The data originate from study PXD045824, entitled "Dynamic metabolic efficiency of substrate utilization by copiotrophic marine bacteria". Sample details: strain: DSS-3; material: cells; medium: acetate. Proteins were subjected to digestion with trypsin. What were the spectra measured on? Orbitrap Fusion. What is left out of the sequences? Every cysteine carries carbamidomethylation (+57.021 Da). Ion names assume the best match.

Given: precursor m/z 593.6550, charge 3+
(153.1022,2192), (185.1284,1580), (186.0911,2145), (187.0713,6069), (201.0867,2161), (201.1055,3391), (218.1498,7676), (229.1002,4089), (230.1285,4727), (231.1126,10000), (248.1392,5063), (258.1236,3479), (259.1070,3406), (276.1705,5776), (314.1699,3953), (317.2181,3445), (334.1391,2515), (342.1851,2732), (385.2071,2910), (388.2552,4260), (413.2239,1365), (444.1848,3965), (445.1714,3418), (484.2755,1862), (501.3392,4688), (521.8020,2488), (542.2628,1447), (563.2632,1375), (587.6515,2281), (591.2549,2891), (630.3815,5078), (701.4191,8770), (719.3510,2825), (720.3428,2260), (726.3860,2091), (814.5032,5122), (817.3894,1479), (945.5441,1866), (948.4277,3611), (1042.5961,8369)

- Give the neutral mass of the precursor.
  (m/z − 1.00728) × 3 = 1777.943 Da.

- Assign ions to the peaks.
  218.1498 (y2) | 317.2181 (y3) | 388.2552 (y4) | 501.3392 (y5) | 630.3815 (y6) | 701.4191 (y7) | 814.5032 (y8) | 945.5441 (y9) | 1042.5961 (y10) | 521.8020 (y10^2) | 258.1236 (b2-18) | 259.1070 (b2-17) | 444.1848 (b4-18) | 445.1714 (b4-17) | 591.2549 (b5-18) | 719.3510 (b6-18) | 817.3894 (b7-17) | 948.4277 (b8-17) | 248.1392 (a2) | 587.6515 (precursor-18^3) | 185.1284 (int. LA) | 187.0713 (int. GE) | 201.0867 (int. AE) | 201.1055 (int. PM-28) | 229.1002 (int. PM) | 276.1705 (int. FK) | 314.1699 (int. LAE) | 334.1391 (int. FGE) | 342.1851 (int. PML) | 385.2071 (int. AELA) | 413.2239 (int. PMLA) | 542.2628 (int. PMLAE)

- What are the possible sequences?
  QFGEFKPMLAELAVAK (prob. 99%)

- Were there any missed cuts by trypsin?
  None were missed.

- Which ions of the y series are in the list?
  y2, y3, y4, y5, y6, y7, y8, y9 and y10.